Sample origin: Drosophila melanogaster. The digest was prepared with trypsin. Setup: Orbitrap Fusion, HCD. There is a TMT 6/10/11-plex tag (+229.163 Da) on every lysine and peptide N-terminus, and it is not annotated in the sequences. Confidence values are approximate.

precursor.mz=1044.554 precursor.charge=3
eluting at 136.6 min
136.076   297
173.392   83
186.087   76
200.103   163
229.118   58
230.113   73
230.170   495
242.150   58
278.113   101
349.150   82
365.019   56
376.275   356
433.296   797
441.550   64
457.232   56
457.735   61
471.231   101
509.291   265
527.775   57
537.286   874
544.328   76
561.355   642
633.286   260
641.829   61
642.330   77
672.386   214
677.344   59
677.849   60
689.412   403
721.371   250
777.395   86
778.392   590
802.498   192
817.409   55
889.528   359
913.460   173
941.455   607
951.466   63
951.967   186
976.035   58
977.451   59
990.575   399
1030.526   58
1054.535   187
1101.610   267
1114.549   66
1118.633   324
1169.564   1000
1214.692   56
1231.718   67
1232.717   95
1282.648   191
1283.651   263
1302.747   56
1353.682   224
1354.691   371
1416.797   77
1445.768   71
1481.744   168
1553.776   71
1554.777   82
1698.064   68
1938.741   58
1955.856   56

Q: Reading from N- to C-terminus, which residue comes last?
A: K = lysine.

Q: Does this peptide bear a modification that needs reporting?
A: Nope.

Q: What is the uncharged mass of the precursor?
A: Using (m/z − 1.00728) × 3, the mass is 3130.640 Da.

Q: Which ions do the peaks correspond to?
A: 376.28 -> y1 | 433.30 -> y2 | 561.36 -> y3 | 689.41 -> y4 | 802.50 -> y5 | 889.53 -> y6 | 990.58 -> y7 | 1118.63 -> y8 | 1231.72 -> y9 | 1302.75 -> y10 | 1416.80 -> y11 | 537.29 -> b3 | 721.37 -> b5 | 778.39 -> b6 | 941.46 -> b7 | 1054.54 -> b8 | 1169.56 -> b9 | 1282.65 -> b10 | 1353.68 -> b11 | 1481.74 -> b12 | 544.33 -> y3-17 | 672.39 -> y4-17 | 1101.61 -> y8-17 | 1214.69 -> y9-17 | 509.29 -> a3 | 913.46 -> a7 | 186.09 -> int NA | 200.10 -> int AQ | 229.12 -> int ID | 230.11 -> int QT | 242.15 -> int IQ | 278.11 -> int YN | 349.15 -> int AYN | 633.29 -> int PSGYID | 136.08 -> Imm-Y | 230.17 -> intact tag | 1232.72 -> y9 isotope | 1283.65 -> b10 isotope | 1354.69 -> b11 isotope

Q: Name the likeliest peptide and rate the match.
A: SGYPSGYIDLAQAYNAIQTSLQQGK - high, 99%

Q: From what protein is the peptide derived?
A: Conserved oligomeric Golgi complex subunit 4 (Cog4, Q95TN4), residues 498 to 522.